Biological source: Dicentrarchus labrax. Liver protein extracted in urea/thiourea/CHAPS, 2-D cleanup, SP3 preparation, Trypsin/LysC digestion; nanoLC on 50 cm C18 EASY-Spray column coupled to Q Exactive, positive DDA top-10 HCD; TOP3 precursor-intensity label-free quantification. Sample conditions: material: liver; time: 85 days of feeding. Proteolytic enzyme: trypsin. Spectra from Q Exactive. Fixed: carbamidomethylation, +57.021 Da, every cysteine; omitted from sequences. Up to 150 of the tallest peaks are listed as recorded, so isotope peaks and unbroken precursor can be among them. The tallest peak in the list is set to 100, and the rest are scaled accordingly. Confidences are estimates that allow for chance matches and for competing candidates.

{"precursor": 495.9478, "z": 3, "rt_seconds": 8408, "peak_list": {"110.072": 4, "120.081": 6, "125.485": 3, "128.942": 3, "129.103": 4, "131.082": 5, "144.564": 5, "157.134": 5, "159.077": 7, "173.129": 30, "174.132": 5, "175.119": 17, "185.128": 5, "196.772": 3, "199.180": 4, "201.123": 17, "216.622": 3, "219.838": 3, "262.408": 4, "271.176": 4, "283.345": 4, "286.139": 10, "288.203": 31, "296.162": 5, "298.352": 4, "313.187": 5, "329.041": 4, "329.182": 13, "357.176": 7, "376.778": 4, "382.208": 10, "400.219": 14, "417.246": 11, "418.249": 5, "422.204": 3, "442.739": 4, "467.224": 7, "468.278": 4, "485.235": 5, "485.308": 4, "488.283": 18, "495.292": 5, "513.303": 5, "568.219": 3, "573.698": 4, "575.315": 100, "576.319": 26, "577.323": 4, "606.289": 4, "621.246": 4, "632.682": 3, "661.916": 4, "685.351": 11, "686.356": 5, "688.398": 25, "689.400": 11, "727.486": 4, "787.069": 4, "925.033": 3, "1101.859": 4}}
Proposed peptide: SLQALGDIISAELR
Chance of being right: 99%
Mods: none; Chemical formula: C64H112N18O22; Error: +1.2 ppm; Share of listed intensity explained: 76%; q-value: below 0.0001; Species: Dicentrarchus labrax
Peaks accounted for: 575.315 (y5) | 288.203 (y2) | 173.129 (a2) | 576.319 (y5 13C) | 688.398 (y6) | 488.283 (y4) | 201.123 (b2) | 175.119 (y1) | 400.219 (b4) | 329.182 (b3) | 685.351 (b7) | 417.246 (y3) | 689.400 (y6 13C) | 382.208 (b4-H2O) | 286.139 (int LGD) | 159.077 (int SA) | 357.176 (int ALGD) | 157.134 (int AL-CO) | 513.303 (b5) | 174.132 (a2 13C) | 185.128 (int AL) | 418.249 (y3 13C) | 131.082 (int SA-CO) | 686.356 (b7 13C) | 313.187 (int LQA) | 485.308 (a5) | 577.323 (y5 13C2) | 271.176 (y2-NH3)